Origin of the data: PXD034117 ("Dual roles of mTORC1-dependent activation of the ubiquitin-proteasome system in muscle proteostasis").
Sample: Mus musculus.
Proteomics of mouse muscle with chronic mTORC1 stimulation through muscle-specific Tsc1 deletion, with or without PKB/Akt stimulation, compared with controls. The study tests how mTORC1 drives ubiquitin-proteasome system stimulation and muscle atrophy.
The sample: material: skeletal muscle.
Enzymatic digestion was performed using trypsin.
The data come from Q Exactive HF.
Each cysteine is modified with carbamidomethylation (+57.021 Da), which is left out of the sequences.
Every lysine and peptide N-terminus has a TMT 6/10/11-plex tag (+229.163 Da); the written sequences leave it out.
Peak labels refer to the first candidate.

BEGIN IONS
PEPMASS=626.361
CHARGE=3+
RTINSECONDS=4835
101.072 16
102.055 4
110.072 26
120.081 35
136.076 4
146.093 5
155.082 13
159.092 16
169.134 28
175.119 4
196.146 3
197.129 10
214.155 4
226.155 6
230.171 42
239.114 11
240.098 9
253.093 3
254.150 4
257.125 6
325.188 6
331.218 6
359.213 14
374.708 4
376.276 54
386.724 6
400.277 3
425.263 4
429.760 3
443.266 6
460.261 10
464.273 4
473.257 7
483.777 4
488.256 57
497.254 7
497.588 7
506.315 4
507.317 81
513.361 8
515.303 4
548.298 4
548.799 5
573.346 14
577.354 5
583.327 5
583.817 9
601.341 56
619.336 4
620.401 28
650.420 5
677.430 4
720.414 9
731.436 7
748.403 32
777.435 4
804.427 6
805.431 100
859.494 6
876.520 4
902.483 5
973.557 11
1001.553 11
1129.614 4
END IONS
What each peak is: b5 = 805.431; y2 = 507.317; b2 = 488.256; b3 = 601.341; y1 = 376.276; tag ion = 230.171; imm(F) = 120.081; b4 = 748.403; y3 = 620.401; PV-CO internal = 169.134; imm(Q) = 101.072; a3 = 573.346; b1 = 359.213; GP internal = 155.082; a7 = 973.557; b7 = 1001.553; a2 = 460.261; PV internal = 197.129; a4 = 720.414; y4-NH3 = 731.436; PVQ internal = 325.188; QQ internal = 257.125; y5-NH3 = 859.494; a1 = 331.218; b6 = 902.483; b3-H2O = 583.327; b8 = 1129.614; imm(E) = 102.055; GPV internal = 254.150; y5 = 876.520; a5 = 777.435
Best hit: EEIFGPVQQIMK
Chance of being right: 99%
Explained intensity: 77%
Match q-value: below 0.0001
Neutral mass: 1876.061 Da
Residues the ladder does not order: none